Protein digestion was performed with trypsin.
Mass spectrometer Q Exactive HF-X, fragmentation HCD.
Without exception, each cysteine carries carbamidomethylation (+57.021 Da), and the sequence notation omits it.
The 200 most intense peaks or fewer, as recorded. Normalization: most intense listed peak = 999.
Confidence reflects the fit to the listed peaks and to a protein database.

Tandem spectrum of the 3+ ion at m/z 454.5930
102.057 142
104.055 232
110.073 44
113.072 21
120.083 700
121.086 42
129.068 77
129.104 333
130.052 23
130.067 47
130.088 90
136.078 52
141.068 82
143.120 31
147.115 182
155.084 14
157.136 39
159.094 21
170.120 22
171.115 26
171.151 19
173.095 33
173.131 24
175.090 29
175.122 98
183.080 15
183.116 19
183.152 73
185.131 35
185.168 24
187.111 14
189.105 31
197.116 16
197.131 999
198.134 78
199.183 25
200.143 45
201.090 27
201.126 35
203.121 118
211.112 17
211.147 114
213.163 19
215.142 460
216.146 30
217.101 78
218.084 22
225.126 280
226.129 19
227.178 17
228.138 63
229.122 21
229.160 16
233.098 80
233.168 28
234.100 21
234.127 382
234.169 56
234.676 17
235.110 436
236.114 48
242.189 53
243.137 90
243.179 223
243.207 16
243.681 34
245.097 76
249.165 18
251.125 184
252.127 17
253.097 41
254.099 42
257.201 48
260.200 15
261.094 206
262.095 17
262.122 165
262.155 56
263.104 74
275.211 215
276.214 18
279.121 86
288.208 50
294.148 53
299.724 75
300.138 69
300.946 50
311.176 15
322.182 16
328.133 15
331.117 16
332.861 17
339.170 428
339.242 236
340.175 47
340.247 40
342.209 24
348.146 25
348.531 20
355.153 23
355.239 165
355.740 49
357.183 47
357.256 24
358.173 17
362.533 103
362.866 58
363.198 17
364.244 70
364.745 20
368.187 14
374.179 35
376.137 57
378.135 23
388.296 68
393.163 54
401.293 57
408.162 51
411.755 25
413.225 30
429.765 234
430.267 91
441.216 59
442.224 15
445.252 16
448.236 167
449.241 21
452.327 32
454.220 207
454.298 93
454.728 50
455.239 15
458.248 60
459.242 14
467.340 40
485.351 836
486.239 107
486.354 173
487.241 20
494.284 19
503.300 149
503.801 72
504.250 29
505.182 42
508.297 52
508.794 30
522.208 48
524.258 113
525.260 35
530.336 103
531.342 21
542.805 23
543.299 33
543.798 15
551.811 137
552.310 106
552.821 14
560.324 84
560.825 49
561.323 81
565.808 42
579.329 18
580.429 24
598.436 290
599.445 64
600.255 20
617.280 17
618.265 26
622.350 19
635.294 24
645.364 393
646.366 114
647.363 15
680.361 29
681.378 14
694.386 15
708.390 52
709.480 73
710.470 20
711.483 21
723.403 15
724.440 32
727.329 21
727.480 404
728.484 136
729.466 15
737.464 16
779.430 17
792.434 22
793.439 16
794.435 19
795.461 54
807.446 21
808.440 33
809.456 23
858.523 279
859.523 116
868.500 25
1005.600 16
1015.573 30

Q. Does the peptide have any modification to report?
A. None.

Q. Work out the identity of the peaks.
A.
485.351 → y4+
120.083 → immonium F
215.142 → a2+
339.170 → b3-H2O+
727.480 → y6+
234.127 → NF-CO internal
129.104 → y1-H2O+
598.436 → y5+
225.126 → b2-H2O+
858.523 → y7+
339.242 → PLK internal
429.765 → y7++
104.055 → immonium M
243.179 → y4++
275.211 → y2+
261.094 → ME internal
251.125 → FM-CO internal
147.115 → y1+
486.354 → y4+ 13C
262.122 → NF internal
355.239 → y6-H2O++
503.300 → y8++
102.057 → a1+
551.811 → y9-NH3++
728.484 → y6+ 13C
859.523 → y7+ 13C
211.147 → LP internal
486.239 → b4-H2O+
552.310 → y9-NH3++ 13C
430.267 → y7++ 13C
243.137 → b2+
130.088 → y1-NH3+
279.121 → FM internal
560.324 → y9++
233.098 → ME-CO internal
299.724 → y5++
183.152 → LP-CO internal
503.801 → y8++ 13C
364.244 → y6++
388.296 → y3+
599.445 → y5+ 13C
228.138 → LN internal
393.163 → NFM internal
242.189 → LK internal
408.162 → FME internal
355.740 → y6-H2O++ 13C
560.825 → y9++ 13C
522.208 → NFME internal
257.201 → y2-H2O+
357.183 → b3+
340.175 → b3-H2O+ 13C
200.143 → LN-CO internal
121.086 → immonium F 13C
467.340 → y4-H2O+
340.247 → PLK internal 13C
374.179 → MEL internal
243.681 → y4++ 13C
452.327 → LPLK internal
216.146 → a2+ 13C
504.250 → b4+
618.265 → b5-NH3+
635.294 → b5+
234.100 → ME-CO internal 13C
487.241 → b4-H2O+ 13C
364.745 → y6++ 13C
226.129 → b2-H2O+ 13C
276.214 → y2+ 13C
617.280 → b5-H2O+
262.095 → ME internal 13C
252.127 → FM-CO internal 13C
1005.600 → y8+

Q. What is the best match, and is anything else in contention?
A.
  ELNFMELPLKK, 99%